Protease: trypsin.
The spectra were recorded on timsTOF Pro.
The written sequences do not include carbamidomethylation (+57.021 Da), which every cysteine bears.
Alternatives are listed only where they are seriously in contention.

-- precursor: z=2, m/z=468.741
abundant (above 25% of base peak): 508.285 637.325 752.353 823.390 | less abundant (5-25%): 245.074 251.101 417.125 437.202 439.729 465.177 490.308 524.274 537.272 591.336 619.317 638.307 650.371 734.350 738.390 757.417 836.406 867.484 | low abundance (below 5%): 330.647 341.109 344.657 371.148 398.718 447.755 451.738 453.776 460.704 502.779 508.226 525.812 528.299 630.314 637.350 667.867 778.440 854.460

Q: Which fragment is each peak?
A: 508.285: y4, 637.325: y5 +E, 752.353: y6 +D, 823.390: y7 +A, 619.317: y5-H2O, 734.350: y6-H2O, 245.074: internal DE

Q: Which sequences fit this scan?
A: LADEGYIR, secure

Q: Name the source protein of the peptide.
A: Small ribosomal subunit protein uS8 (rpsH, B8H4E8), residues 40 to 47.